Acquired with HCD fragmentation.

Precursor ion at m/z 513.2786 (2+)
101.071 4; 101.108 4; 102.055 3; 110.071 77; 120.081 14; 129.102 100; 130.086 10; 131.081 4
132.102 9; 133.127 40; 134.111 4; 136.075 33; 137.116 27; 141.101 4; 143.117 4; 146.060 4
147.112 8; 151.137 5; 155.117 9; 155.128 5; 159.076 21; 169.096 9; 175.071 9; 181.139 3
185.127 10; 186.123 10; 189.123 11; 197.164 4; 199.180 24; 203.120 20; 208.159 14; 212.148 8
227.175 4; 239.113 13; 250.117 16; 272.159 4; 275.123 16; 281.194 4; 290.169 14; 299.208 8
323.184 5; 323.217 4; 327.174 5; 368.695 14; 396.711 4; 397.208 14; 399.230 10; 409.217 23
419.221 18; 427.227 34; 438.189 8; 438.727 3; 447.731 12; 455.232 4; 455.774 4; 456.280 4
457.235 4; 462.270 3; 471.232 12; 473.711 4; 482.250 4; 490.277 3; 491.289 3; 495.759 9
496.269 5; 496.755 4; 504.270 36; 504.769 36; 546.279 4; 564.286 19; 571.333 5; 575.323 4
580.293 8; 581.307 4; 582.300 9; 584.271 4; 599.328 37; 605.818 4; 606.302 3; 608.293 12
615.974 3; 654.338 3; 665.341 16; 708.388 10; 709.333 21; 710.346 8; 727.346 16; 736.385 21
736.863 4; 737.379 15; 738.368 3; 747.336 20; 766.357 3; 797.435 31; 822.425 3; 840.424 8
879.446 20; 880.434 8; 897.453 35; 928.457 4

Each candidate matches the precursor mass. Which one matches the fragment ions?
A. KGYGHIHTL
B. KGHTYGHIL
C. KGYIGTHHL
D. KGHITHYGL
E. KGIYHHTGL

Answer: E
The number of matched b and y ions is 6 for A, 6 for B, 7 for C, 8 for D and 15 for E.

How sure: near certain
Fragment matches:
| m/z | ion |
|---|---|
| 110.071 | immonium H |
| 599.328 | b5 |
| 504.769 | precursor-NH3++ |
| 504.270 | precursor-H2O++ |
| 897.453 | y8 |
| 427.227 | y4 |
| 136.075 | immonium Y |
| 409.217 | y4-H2O |
| 159.076 | int(TG) |
| 709.333 | y6-H2O |
| 736.385 | b6 |
| 879.446 | y8-H2O |
| 564.286 | y5 |
| 419.221 | b7++ |
| 727.346 | y6 |
| 275.123 | int(HH) |
| 290.169 | y3 |
| 368.695 | b6++ |
| 239.113 | int(HT) |
| 471.232 | int(GIYH) |
| 447.731 | b8++ |
| 189.123 | y2 |
| 708.388 | a6 |
| 186.123 | b2 |
| 169.096 | b2-NH3 |
| 132.102 | y1 |
| 582.300 | b5-NH3 |
| 299.208 | b3 |
| 438.189 | int(YHH) |
| 571.333 | a5 |
| 281.194 | b3-H2O |
| 131.081 | int(TG-CO) |
| 272.159 | y3-H2O |
| 101.108 | a1 |
| 546.279 | y5-H2O |
| 822.425 | y7-H2O |
| 438.727 | b8-H2O++ |
| 462.270 | b4 |